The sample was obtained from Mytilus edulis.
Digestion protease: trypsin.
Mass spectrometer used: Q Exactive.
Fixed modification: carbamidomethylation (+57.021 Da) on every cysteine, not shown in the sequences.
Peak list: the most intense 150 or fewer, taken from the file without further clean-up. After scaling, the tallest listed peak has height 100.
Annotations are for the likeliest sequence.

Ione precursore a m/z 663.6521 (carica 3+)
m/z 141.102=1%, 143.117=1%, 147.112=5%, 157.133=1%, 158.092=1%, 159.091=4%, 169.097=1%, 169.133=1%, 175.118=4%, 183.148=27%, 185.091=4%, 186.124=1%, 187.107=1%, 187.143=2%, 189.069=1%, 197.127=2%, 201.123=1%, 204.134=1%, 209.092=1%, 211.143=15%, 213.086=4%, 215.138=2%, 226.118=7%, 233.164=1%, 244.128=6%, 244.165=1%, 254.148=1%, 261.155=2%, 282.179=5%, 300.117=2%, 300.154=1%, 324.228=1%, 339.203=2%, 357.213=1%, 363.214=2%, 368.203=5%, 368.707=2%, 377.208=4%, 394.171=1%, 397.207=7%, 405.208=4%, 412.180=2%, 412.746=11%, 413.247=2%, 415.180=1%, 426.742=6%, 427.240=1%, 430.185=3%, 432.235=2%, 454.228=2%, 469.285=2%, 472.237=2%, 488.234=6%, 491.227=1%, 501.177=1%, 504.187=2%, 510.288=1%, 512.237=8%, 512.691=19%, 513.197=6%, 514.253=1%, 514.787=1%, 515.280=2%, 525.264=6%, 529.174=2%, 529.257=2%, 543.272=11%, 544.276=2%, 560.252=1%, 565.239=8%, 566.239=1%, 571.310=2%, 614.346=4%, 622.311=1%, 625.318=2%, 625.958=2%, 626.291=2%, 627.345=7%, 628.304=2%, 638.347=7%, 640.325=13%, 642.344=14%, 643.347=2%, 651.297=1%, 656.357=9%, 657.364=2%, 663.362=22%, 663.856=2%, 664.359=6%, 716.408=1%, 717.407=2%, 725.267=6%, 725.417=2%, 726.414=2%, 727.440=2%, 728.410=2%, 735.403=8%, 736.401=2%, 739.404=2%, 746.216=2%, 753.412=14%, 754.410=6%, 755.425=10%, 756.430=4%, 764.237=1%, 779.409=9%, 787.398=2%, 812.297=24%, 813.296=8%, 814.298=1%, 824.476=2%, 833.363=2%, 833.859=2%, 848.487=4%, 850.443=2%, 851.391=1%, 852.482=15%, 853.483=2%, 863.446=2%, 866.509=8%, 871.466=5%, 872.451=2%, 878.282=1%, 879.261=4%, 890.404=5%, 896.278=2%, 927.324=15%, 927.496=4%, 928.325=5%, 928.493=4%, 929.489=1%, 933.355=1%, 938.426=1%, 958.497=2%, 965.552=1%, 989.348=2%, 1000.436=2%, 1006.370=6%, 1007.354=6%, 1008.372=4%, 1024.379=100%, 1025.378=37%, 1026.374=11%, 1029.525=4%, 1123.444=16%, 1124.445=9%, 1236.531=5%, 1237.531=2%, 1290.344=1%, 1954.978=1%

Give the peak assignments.
y1 +K at 147.112; y2 +N at 261.155; y4 +GS at 405.208; y5 +C at 565.239; y6 +C at 725.267; y7 +S at 812.297; y8 +D at 927.324; y9 +P at 1024.379; y9(2+) at 512.691; y10 +V at 1123.444; y11 +L at 1236.531; y15(2+) at 833.363; y17(2+) +PL at 938.426; y17(3+) at 625.958; b2 +IP at 211.143; b3 +L at 324.228; b5 +AD at 510.288; b6 +D at 625.318; b7 +K at 753.412; b7(2+) at 377.208; b9 +LV at 965.552; y2-17 at 244.128; y9-18 at 1006.370; y9-17 at 1007.354; y9-17(2+) at 504.187; b7-18 at 735.403; b7-18(2+) at 368.203; b8-18 at 848.487; a2 at 183.148; a7 at 725.417; internal VP-28 at 169.133; internal PD-28 at 185.091; internal VP at 197.127; internal PD at 213.086; internal PLA at 282.179; internal PDS at 300.117; internal LAD at 300.154; internal DKL at 357.213; internal PLAD at 397.207; internal LADD at 415.180; internal DDKL at 472.237; internal PLADD at 512.237; internal PLADDK at 640.325; b7-18(2+) 13C at 368.707; y9(2+) 13C at 513.197; y5 13C at 566.239; y17(3+) 13C at 626.291; b7-18 13C at 736.401; b7 13C at 754.410; y7 13C at 813.296; y7 13C2 at 814.298; y15(2+) 13C at 833.859; y8 13C at 928.325; y9 13C at 1025.378; y9 13C2 at 1026.374; y10 13C at 1124.445; y11 13C at 1237.531

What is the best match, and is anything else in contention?
IPLADDKLVPDSCCGSNK
Posterior probability: 0.99